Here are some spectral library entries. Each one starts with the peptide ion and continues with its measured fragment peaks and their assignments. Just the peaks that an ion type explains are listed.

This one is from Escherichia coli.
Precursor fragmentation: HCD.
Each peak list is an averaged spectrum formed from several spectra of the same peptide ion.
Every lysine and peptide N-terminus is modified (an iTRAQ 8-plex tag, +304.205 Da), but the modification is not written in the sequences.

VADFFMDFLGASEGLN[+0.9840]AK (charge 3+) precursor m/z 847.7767
add_peak(1130.56, 100) = b7;
add_peak(637.39, 69) = y3;
add_peak(522.36, 67) = y2;
add_peak(451.32, 63) = y1;
add_peak(590.35, 58) = b3;
add_peak(404.28, 56) = b1;
add_peak(884.49, 55) = b5;
add_peak(737.42, 52) = b4;
add_peak(104.05, 41) = immonium M;
add_peak(1277.63, 40) = b8;
add_peak(807.49, 35) = y5;
add_peak(305.21, 25) = tag ion;
add_peak(394.15, 19) = internal FMD;
add_peak(102.06, 19) = immonium E;
add_peak(247.08, 17) = internal MD;
add_peak(274.11, 17) = internal SEG;
add_peak(1151.62, 14) = y9;
add_peak(1023.57, 14) = y7;
add_peak(171.11, 13) = internal LG;
add_peak(217.08, 13) = internal SE;
add_peak(187.07, 13) = internal AD;
add_peak(1015.53, 13) = b6;
add_peak(750.47, 10) = y4;
add_peak(229.12, 10) = internal LN[+0.9840];
add_peak(101.07, 10) = internal GA-CO;
add_peak(199.07, 10) = internal SE-H2O;
add_peak(143.12, 9) = internal LG-CO;
add_peak(159.08, 9) = internal AS;
add_peak(129.07, 9) = internal GA;
add_peak(936.54, 9) = y6;
add_peak(1005.57, 8) = y7-H2O
Certainty: confident, 99%